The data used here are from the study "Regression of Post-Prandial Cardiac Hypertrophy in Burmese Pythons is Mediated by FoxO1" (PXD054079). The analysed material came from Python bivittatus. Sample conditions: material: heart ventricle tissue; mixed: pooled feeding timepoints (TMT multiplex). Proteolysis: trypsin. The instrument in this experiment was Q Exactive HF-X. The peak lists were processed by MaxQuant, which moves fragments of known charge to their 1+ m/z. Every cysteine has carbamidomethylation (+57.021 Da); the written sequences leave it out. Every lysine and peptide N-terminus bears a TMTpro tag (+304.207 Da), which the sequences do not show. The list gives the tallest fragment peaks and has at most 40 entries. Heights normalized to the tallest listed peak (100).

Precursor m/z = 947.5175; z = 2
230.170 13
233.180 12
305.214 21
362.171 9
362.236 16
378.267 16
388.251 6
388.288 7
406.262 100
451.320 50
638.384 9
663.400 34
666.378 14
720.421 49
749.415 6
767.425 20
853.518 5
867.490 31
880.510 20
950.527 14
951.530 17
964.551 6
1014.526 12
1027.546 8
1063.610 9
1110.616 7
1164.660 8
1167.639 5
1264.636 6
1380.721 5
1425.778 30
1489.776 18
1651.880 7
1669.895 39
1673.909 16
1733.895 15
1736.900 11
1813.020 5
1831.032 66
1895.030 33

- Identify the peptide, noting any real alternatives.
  {"TPYTIM(ox)FGPDK": 0.99}

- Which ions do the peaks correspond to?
  y1 +K = 451.320, y3 +PD = 663.400, y4 +G = 720.421, y5 +F = 867.490, y6 +M(ox) = 1014.526, b1 +T = 406.262, b3 +PY = 666.378, b4 +T = 767.425, b5 +I = 880.510, b6 +M(ox) = 1027.546, y6-CH4SO = 950.527, y7-CH4SO = 1063.610, y8-CH4SO = 1164.660, b4-H2O = 749.415, b7-CH4SO = 1110.616, b8-CH4SO = 1167.639, a1 = 378.267, a3 = 638.384, int(PYT) = 362.171, whole tag = 305.214, y6-CH4SO M+1 = 951.530

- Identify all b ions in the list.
  b1, b3, b4, b5 and b6.

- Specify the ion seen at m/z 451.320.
  m/z 451.320 corresponds to y1, i.e. the last residue (K), charge 1+.

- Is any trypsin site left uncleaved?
  No site was missed.